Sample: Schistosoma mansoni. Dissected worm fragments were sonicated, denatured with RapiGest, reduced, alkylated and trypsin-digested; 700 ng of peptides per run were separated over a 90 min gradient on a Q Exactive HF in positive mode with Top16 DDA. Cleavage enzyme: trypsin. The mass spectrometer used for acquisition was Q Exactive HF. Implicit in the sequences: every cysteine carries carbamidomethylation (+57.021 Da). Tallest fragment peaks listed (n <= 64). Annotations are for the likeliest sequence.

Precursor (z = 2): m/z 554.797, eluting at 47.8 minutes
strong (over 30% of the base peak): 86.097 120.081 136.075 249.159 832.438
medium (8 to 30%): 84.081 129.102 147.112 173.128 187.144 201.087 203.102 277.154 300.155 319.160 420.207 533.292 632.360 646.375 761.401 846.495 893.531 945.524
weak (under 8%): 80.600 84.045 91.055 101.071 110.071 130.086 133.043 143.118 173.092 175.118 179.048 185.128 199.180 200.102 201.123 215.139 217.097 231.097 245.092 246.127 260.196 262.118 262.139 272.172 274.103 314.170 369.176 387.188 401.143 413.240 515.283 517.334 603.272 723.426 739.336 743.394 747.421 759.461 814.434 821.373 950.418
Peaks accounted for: 147.112 -> y1 | 262.139 -> y2 | 319.160 -> y3 | 420.207 -> y4 | 533.292 -> y5 | 632.360 -> y6 | 761.401 -> y7 | 832.438 -> y8 | 945.524 -> y9 | 277.154 -> b2 | 129.102 -> y1-H2O | 130.086 -> y1-NH3 | 515.283 -> y5-H2O | 743.394 -> y7-H2O | 814.434 -> y8-H2O | 249.159 -> a2 | 173.092 -> int AE-CO | 185.128 -> int LA | 187.144 -> int LT-CO | 201.087 -> int AE | 215.139 -> int LT | 274.103 -> int TGD | 300.155 -> int AEV | 314.170 -> int LAE | 387.188 -> int LTGD | 413.240 -> int LAEV | 84.045 -> immonium E-H2O | 84.081 -> immonium K-NH3 | 86.097 -> immonium L/I | 136.075 -> immonium Y
Best match: YLAEVLTGDK
ID confidence: 0.99
Elemental formula: C50H81N11O17
Theoretical neutral mass: 1107.5812 Da
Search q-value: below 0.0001
From protein: 14-3-3 protein, putative (G4LWW0)
Precursor neutral mass: 1107.579 Da